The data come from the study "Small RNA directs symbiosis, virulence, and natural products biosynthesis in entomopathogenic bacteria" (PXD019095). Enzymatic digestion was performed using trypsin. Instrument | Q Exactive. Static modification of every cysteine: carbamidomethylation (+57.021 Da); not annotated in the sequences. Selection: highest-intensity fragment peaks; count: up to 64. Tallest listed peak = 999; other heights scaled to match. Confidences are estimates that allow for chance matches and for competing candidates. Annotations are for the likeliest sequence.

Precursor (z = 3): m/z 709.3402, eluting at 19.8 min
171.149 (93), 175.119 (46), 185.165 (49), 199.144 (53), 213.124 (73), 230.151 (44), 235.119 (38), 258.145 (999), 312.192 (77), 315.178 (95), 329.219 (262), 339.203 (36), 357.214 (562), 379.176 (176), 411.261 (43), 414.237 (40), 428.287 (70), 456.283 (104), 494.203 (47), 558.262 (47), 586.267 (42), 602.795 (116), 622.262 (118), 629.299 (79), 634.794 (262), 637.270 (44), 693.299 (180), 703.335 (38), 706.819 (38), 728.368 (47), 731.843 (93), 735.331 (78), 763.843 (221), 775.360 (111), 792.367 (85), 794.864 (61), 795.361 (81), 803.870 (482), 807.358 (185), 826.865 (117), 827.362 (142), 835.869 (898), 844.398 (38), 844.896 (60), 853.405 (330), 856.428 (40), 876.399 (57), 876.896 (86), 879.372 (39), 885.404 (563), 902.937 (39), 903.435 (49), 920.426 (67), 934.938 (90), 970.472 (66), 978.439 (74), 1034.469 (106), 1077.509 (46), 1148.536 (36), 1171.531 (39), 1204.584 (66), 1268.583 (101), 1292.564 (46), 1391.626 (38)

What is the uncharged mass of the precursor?
From (m/z − 1.00728) × 3 we get 2124.999 Da.

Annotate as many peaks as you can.
175.12 = y1 +R | 379.18 = y3 +GM[Oxidation] | 494.20 = y4 +D | 622.26 = y6 +GA | 693.30 = y7 +A | 792.37 = y8 +V | 920.43 = y9 +Q | 1034.47 = y10 +N | 1171.53 = y11 +H | 586.27 = y11^2 | 1268.58 = y12 +P | 634.79 = y12^2 | 706.82 = y14^2 +GS | 735.33 = y15^2 +G | 763.84 = y16^2 +G | 807.36 = y17^2 +S | 835.87 = y18^2 +G | 885.40 = y19^2 +V | 934.94 = y20^2 +V | 258.15 = b3 +SGL | 357.21 = b4 +V | 456.28 = b5 +V | 902.94 = b21^2 | 315.18 = y3-CH4SO | 558.26 = y6-CH4SO | 629.30 = y7-CH4SO | 728.37 = y8-CH4SO | 856.43 = y9-CH4SO | 970.47 = y10-CH4SO | 1204.58 = y12-CH4SO | 602.80 = y12-CH4SO^2 | 731.84 = y16-CH4SO^2 | 775.36 = y17-CH4SO^2 | 803.87 = y18-CH4SO^2 | 826.87 = y18-H2O^2 | 827.36 = y18-NH3^2 | 853.41 = y19-CH4SO^2 | 876.40 = y19-H2O^2 | 876.90 = y19-NH3^2 | 339.20 = b4-H2O | 230.15 = a3 | 329.22 = a4 | 428.29 = a5 | 703.34 = parent-H2O^3 | 171.15 = internal-VV-CO | 199.14 = internal-VV | 235.12 = internal-PH | 903.44 = b21^2 iso1

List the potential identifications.
1. SGLVVGSGGGSPHNQVAGADGM[Oxidation]R | 99%

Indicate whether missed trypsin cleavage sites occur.
Missed sites: 0.

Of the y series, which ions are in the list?
y1, y3, y4, y6, y7, y8, y9, y10, y11, y12, y14, y15, y16, y17, y18, y19 and y20.